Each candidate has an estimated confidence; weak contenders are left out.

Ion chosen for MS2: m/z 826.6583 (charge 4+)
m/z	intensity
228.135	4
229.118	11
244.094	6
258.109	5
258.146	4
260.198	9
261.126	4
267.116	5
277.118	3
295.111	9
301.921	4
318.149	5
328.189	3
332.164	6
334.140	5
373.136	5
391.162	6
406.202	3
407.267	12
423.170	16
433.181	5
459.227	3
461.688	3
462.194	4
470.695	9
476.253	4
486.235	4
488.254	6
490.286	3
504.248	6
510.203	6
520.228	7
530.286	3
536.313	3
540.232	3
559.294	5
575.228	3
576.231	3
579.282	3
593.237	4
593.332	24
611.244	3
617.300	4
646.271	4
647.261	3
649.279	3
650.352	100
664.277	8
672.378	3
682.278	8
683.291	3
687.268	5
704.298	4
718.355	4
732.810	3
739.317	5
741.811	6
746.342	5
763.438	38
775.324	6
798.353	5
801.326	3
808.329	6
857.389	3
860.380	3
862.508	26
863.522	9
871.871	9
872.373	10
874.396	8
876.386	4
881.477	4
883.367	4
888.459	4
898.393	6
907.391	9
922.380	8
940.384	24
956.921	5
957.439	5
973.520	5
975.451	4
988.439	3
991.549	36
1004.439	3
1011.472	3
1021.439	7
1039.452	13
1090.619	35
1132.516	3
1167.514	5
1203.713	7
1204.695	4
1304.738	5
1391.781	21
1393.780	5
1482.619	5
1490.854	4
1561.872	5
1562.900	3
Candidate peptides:
* M[+15.9949]FQSTAGSGGVQEDALM[+15.9949]AVSTLVEVLGGEFLK 99%
Mods: oxidation on M1 and oxidation on M17; Theoretical neutral mass: 3302.6050 Da; Error: -0.3 ppm; Intensity explained: 67%; Protein's organism: Homo sapiens
Interpreted peaks: [(260.198, "y2"), (407.267, "y3"), (536.313, "y4"), (593.332, "y5"), (650.352, "y6"), (763.438, "y7"), (862.508, "y8"), (991.549, "y9"), (1090.619, "y10"), (1203.713, "y11"), (1304.738, "y12"), (1391.781, "y13"), (1490.854, "y14"), (1561.872, "y15"), (295.111, "b2"), (423.170, "b3"), (510.203, "b4"), (611.244, "b5"), (739.317, "b7"), (883.367, "b9"), (940.384, "b10"), (1039.452, "b11"), (1167.514, "b12"), (1482.619, "b15"), (593.237, "b5-18"), (664.277, "b6-18"), (808.329, "b8-18"), (876.386, "b10-64"), (922.380, "b10-18"), (975.451, "b11-64"), (1021.439, "b11-18"), (267.116, "a2"), (228.135, "int(VQ)"), (229.118, "int(VE)"), (244.094, "int(GGE)"), (258.109, "int(QE)"), (258.146, "int(AVS)"), (261.126, "int(LM[+15.9949])"), (277.118, "int(EF)"), (318.149, "int(M[+15.9949]AV)"), (328.189, "int(VEV)"), (332.164, "int(ALM[+15.9949])"), (334.140, "int(GEF)"), (373.136, "int(QED)"), (391.162, "int(GGEF)")]

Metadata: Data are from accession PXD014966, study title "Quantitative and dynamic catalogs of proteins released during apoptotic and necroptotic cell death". Sample: Homo sapiens. Sample details: time: 7 h; method: label-free. The proteins were cleaved with trypsin. Fragmentation mode: HCD.